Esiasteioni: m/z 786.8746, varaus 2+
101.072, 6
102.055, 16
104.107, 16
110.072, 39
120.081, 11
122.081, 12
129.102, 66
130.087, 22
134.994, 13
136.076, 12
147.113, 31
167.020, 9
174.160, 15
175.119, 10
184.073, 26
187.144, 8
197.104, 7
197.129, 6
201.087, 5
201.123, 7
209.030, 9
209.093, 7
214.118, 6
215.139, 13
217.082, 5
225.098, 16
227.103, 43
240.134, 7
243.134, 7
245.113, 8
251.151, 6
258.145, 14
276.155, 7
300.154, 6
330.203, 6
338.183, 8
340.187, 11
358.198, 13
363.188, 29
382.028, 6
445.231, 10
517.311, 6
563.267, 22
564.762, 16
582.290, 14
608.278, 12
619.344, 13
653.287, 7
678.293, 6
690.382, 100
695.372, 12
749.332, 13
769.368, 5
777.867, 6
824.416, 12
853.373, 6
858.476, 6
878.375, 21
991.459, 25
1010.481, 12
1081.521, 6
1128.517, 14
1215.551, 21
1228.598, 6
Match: (ac)-TTISHLEADAESEK - very strong, 99%
Molecular formula: C65H105N17O28
Matched intensity: 66%
Observed mass: 1571.735 Da
Order not fixed by the main ion series: T1-T2
Fragment assignments:
102.055: Imm-E
110.072: Imm-H
129.102: y1-H2O
130.087: y1-NH3
147.113: y1
187.144: internal TI-CO
197.104: internal SH-CO
197.129: internal TI-H2O
201.087: internal EA
201.123: internal IS
215.139: internal TI
217.082: internal ES
225.098: internal SH
227.103: b2-H2O
243.134: internal LE
245.113: b2
251.151: internal HL
258.145: y2-H2O
276.155: y2
330.203: a3
338.183: internal ISH
340.187: b3-H2O
358.198: b3
363.188: y3
445.231: b4
563.267: y5
564.762: y10^2
582.290: b5
608.278: y11^2
678.293: y6
695.372: b6
749.332: y7
777.867: precursor-H2O^2
824.416: b7
878.375: y8
991.459: y9
1010.481: b9
1081.521: b10
1128.517: y10
1215.551: y11

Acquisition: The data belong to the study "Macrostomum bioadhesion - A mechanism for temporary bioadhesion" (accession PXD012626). Organism(s): Macrostomum lignano. The sample: strain: DV1. The enzyme used for digestion was trypsin. The instrument was Q Exactive, and the fragmentation method was HCD.